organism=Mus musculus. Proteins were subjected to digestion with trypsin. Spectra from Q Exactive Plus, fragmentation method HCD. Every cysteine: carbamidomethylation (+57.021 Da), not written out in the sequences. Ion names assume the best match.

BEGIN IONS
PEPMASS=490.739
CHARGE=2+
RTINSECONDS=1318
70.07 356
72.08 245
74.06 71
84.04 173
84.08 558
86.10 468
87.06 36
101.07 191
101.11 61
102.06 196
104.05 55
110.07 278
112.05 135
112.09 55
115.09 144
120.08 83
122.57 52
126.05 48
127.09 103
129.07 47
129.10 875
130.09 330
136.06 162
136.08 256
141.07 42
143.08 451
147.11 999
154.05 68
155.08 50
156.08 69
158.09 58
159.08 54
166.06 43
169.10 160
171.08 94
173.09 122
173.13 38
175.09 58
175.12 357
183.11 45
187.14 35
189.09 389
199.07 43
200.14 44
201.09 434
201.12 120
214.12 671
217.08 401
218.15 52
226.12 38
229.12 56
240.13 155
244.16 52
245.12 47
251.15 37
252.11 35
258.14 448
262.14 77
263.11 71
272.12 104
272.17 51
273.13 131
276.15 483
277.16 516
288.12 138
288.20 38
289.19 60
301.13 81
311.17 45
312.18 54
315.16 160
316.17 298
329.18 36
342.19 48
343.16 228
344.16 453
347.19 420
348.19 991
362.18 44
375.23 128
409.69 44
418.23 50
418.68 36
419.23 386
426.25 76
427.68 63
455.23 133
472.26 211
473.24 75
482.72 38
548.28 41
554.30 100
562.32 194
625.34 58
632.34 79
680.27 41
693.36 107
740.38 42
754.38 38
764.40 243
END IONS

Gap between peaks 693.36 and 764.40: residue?
Between the peaks lies a gap of 71.04, matching alanine (A), for which the residue mass is 71.04.

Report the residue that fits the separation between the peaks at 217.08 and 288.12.
The spacing of 71.04 matches alanine (A), whose residue mass is 71.04.

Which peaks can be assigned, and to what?
72.08 -> immonium V, 84.04 -> immonium E-18, 84.08 -> immonium K-17, 101.11 -> immonium K, 102.06 -> immonium E, 104.05 -> immonium M, 129.10 -> y1-18, 130.09 -> y1-17, 147.11 -> y1, 189.09 -> a2, 199.07 -> b2-18, 200.14 -> y2-18, 201.12 -> y2-17, 217.08 -> b2, 218.15 -> y2, 288.12 -> b3, 289.19 -> y3, 562.32 -> y6, 693.36 -> y7, 764.40 -> y8

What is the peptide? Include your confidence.
SEAMSSVAAK (0.99)

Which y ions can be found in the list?
y1, y2, y3, y6, y7 and y8.

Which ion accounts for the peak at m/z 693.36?
m/z 693.36 is due to y7, that is, the last 7 residues (MSSVAAK), charge 1+.